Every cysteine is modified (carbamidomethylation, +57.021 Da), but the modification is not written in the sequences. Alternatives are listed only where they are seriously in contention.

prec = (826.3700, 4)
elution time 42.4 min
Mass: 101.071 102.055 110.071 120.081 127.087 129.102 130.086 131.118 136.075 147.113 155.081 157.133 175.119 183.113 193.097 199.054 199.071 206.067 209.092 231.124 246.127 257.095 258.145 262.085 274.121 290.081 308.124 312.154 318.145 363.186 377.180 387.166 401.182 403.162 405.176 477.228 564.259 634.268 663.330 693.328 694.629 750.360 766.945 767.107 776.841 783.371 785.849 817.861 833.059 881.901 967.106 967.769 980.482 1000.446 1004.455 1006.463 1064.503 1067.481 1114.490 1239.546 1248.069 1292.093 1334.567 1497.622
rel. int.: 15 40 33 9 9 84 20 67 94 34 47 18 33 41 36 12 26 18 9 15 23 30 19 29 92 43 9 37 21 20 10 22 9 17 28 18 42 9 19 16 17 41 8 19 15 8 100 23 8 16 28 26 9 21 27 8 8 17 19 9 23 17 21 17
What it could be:
- ICEPGYSPTYKQDKHYGYNSYSVSNSEK at M+1	55%
- ICEPGYSPTYKQ(deam)DKHYGYNSYSVSNSEK	30%
The extra dalton could be deamidation or an isotope peak.
Observed mass: 3301.451 Da (M+1 peak)
Interpreted peaks, taking the likeliest candidate:
ion	m/z
Imm-Y	136.08
b_2	274.12
y_1-H2O	129.10
int(PG)	155.08
int(CE)	290.08
y_5	564.26
y_7	750.36
Imm-E	102.06
y_1	147.11
Imm-H	110.07
int(CE-CO)	262.09
int(PGYS)	405.18
y_25+++	967.11
b_17-NH3++	1004.46
y_14++	817.86
y_21++	1248.07
a_2	246.13
y_9	1000.45
y_12	1334.57
int(PGY)	318.15
y_1-NH3	130.09
y_3	363.19
y_6	663.33
y_2-H2O	258.15
y_10	1114.49
y_4	477.23
b_3	403.16
y_13	1497.62
y_18++	1067.48
y_15++	881.90
Imm-Q	101.07
int(PG-CO)	127.09
int(GYS)	308.12
y_21-NH3++	1239.55

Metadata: Sample source (organism): Homo sapiens. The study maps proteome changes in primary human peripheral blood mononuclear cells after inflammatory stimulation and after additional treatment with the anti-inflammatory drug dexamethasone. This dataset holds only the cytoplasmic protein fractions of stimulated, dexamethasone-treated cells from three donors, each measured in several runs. Sample details: material: peripheral blood mononuclear cells; treatment: inflammatory stimulation plus dexamethasone; extract: cytoplasmic proteins. Protease for the digest: trypsin. MS2 fragmentation method: HCD.